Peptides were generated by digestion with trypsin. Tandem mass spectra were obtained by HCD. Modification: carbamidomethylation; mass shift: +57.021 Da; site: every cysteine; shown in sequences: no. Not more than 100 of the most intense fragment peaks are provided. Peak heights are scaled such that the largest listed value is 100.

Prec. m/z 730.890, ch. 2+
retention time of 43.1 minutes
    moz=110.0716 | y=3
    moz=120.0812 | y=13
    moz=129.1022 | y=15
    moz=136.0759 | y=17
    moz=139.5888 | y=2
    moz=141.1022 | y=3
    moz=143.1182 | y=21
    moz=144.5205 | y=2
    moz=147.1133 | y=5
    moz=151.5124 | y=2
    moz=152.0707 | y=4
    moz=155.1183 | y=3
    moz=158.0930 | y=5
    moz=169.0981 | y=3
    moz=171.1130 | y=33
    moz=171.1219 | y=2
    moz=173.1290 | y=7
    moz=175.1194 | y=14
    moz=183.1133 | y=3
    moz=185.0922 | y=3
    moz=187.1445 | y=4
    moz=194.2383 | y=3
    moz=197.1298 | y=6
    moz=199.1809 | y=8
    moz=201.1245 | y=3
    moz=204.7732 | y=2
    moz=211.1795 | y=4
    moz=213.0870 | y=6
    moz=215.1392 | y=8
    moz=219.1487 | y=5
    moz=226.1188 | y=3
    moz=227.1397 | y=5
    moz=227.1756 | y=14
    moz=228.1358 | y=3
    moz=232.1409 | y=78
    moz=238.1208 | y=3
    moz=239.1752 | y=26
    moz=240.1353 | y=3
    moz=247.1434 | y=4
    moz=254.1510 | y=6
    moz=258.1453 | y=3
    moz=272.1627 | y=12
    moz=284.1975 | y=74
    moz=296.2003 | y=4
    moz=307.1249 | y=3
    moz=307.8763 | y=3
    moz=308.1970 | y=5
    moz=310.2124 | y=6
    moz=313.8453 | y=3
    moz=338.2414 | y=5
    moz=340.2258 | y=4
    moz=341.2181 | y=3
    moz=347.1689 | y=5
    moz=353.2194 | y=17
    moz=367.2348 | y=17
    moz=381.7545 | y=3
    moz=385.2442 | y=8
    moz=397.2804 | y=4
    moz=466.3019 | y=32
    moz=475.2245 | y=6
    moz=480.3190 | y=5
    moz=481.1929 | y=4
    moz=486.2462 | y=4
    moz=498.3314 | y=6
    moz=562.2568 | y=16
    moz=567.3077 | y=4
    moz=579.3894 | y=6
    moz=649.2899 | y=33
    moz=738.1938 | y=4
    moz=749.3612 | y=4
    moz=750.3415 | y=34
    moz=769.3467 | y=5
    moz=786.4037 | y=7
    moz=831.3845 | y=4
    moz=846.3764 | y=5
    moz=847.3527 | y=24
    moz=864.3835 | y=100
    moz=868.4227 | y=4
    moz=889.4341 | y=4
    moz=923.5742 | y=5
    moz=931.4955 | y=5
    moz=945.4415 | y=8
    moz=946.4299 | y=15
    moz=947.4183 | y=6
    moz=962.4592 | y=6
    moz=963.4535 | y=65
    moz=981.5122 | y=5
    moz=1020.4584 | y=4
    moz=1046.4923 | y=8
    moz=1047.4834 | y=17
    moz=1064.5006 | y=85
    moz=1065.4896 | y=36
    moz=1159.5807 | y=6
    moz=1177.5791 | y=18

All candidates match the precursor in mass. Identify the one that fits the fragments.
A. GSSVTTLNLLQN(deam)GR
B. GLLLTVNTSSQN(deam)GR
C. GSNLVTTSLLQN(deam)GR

GLLLTVNTSSQN(deam)GR, listed as B.

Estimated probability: 99%
Explained peaks: 864.3835 [y8+], 1064.5006 [y10+], 232.1409 [y2+], 284.1975 [b3+], 963.4535 [y9+], 750.3415 [y7+], 171.1130 [b2+], 649.2899 [y6+], 847.3527 [y8-NH3+], 143.1182 [a2+], 1177.5791 [y11+], 1047.4834 [y10-NH3+], 562.2568 [y5+], 946.4299 [y9-NH3+], 227.1756 [int LL], 175.1194 [y1+], 1046.4923 [y10-H2O+], 199.1809 [int LL-CO], 215.1392 [int LT], 945.4415 [y9-H2O+], 173.1290 [int TV-CO], 498.3314 [b5+], 475.2245 [y4+], 1159.5807 [y11-H2O+], 579.3894 [b6-H2O+], 197.1298 [int LT-H2O], 480.3190 [b5-H2O+], 846.3764 [y8-H2O+], 158.0930 [y1-NH3+], 347.1689 [y3+], 397.2804 [b4+], 187.1445 [int LT-CO], 183.1133 [int TV-H2O], 201.1245 [int TV]